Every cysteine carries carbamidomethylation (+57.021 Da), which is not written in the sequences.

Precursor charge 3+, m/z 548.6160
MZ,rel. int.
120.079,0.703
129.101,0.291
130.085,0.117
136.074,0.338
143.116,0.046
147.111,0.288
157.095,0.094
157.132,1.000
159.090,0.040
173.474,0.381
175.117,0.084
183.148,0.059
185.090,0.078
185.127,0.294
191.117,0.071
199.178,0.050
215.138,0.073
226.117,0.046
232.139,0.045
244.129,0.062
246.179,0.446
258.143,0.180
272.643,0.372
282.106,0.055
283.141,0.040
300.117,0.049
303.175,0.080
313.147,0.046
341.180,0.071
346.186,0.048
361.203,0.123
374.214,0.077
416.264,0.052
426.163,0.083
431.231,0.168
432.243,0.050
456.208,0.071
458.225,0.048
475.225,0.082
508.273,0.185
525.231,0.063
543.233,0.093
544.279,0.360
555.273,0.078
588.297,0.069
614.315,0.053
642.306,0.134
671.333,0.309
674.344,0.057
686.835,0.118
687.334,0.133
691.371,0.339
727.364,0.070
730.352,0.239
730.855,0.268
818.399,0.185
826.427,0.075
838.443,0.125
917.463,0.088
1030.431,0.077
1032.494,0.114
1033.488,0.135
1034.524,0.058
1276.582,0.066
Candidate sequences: {"AISPDKDVFYFDVK": 0.99}
Modifications: none | Monoisotopic mass: 1642.8243 Da | Intensity explained: 65% | Cleavages seen: 10 of 13 | Observed mass: 1642.826 Da
Marked peaks: 120.079 [imm. F] | 129.101 [y1-H2O] | 130.085 [y1-NH3] | 136.074 [imm. Y] | 147.111 [y1] | 157.095 [internal SP-CO] | 157.132 [a2] | 185.090 [internal SP] | 185.127 [b2] | 244.129 [internal DK] | 246.179 [y2] | 282.106 [internal SPD-H2O] | 300.117 [internal SPD] | 341.180 [internal PDK] | 361.203 [y3] | 426.163 [internal YFD] | 456.208 [internal PDKD] | 458.225 [y11 3+] | 508.273 [y4] | 525.231 [internal DVFY] | 555.273 [internal PDKDV] | 642.306 [b11 2+] | 671.333 [y5] | 686.835 [y11 2+] | 687.334 [y11 2+ 13C] | 727.364 [b7] | 730.352 [y12 2+] | 730.855 [y12 2+ 13C] | 818.399 [y6] | 826.427 [b8] | 917.463 [y7] | 1032.494 [y8] | 1033.488 [y8 13C]

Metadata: In terms of species, the sample is from Labeo rohita. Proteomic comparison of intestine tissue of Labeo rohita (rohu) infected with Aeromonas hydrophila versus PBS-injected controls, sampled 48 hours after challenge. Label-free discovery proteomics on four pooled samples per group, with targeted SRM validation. Sample conditions: material: intestine tissue; treatment: vehicle (PBS injection); time: 48 hours post infection. Proteins were proteolysed with trypsin. Data were collected with HCD fragmentation on Orbitrap Fusion.